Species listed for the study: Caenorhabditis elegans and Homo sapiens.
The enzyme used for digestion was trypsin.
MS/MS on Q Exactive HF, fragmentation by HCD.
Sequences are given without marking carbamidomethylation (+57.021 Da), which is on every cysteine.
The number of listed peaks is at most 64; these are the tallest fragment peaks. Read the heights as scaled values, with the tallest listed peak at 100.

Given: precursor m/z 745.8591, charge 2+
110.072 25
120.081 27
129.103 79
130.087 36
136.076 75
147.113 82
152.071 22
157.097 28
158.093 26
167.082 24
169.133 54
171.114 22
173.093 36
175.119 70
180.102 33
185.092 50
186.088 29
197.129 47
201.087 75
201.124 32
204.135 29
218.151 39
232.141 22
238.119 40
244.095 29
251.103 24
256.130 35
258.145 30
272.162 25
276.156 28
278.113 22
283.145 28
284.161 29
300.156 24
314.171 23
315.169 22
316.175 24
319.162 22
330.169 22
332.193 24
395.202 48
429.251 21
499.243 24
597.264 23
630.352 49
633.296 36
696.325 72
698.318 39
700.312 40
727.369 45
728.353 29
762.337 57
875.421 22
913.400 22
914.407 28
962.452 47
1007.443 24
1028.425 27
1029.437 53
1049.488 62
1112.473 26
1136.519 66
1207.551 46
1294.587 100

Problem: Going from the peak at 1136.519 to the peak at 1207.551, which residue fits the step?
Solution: The observed gap, 71.032, agrees with the residue mass of alanine (A), 71.037.

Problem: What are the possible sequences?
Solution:
1) VPSASSSIESNEQR (prob. 0.99)

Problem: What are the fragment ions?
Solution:
* 158.093 = y1-NH3
* 169.133 = a2
* 175.119 = y1
* 197.129 = b2
* 238.119 = int(PSA-H2O)
* 256.130 = int(PSA)
* 284.161 = b3
* 330.169 = int(SIE)
* 633.296 = y5
* 696.325 = y13^2
* 762.337 = y6
* 875.421 = y7
* 962.452 = y8
* 1049.488 = y9
* 1136.519 = y10
* 1207.551 = y11
* 1294.587 = y12
Probably mixed in: AELM[Oxidation]DSQTSDYGR (2+, m/z 744.82): b2 201.087, y2 232.141, b3 314.171, y3 395.202, y5 597.264, y8 913.400, y9 1028.425